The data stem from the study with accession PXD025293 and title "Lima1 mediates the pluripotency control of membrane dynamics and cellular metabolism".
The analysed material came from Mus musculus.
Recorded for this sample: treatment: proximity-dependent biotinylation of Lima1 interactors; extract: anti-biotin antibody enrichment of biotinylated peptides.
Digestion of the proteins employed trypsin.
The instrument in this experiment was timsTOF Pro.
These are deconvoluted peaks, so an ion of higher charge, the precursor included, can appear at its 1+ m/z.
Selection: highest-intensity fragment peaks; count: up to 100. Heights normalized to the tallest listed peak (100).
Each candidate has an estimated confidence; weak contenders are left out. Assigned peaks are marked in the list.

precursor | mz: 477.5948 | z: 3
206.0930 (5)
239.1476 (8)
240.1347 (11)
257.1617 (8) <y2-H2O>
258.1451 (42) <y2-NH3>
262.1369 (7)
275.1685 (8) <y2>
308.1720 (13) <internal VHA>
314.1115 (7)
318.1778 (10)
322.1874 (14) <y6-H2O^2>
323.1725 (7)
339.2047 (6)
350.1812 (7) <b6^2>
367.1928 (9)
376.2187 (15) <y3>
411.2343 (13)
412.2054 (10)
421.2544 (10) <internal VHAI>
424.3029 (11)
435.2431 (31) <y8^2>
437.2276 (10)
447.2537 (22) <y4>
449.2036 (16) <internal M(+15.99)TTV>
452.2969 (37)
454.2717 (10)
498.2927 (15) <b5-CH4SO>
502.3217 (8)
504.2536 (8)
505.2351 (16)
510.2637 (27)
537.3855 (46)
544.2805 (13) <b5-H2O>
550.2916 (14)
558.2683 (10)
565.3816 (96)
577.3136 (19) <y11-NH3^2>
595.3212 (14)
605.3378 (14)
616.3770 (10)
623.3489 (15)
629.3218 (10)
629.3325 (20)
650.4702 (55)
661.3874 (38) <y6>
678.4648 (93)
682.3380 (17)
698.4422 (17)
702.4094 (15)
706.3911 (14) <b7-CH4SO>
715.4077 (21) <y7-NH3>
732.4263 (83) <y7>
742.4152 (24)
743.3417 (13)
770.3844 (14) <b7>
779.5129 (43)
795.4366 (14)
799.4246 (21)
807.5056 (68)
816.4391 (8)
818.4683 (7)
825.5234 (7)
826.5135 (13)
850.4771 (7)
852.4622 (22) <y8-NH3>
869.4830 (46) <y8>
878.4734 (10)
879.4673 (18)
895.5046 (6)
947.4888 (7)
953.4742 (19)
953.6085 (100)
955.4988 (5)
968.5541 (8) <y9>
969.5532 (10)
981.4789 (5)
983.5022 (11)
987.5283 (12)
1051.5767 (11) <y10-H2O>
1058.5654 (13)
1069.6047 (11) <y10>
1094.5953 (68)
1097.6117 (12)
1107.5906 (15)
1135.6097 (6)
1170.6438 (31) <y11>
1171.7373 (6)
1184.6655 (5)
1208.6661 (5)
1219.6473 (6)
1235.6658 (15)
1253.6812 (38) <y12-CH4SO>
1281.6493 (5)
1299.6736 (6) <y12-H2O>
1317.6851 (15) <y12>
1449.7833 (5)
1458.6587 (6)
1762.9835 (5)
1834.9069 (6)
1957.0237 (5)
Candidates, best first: {"LM(+15.99)TTVHAITATQK": "99%"}
Mods: oxidation on M2
Molecular formula: C61H107N17O20S
Share of listed intensity explained: 32%